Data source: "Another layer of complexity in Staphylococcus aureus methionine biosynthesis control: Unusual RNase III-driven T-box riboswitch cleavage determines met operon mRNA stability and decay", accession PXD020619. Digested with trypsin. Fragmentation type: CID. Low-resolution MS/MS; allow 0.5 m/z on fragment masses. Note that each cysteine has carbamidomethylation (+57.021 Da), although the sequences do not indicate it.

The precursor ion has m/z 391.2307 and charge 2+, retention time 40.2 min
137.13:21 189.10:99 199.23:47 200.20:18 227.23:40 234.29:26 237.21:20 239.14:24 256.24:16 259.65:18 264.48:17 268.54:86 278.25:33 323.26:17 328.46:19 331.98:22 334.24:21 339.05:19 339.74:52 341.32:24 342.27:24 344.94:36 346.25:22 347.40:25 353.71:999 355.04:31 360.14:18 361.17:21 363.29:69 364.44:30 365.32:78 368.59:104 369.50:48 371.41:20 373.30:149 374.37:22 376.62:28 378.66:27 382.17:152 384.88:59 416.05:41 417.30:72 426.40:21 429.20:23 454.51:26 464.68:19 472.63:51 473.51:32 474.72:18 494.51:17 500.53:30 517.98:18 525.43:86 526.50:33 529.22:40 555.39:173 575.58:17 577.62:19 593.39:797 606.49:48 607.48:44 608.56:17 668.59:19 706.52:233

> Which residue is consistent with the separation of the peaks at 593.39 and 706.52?
Taking the difference yields 113.13, in agreement with leucine or isoleucine (L/I), residue mass 113.08.

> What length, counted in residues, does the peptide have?
7 residues.

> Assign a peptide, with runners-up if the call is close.
K[+8.0142]VEEVLG [fairly confident]

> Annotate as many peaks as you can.
ion	m/z
y2	189.10
b6^2	353.71
b3	365.32
prec-H2O^2	382.17
y4	417.30
b5	593.39
b6	706.52

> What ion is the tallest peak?
m/z 353.71 is b6^2: the first 6 residues (KVEEVL), charge 2+.

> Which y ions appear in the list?
y2 and y4.

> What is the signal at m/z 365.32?
m/z 365.32 is due to b3, that is, the first 3 residues (KVE), charge 1+.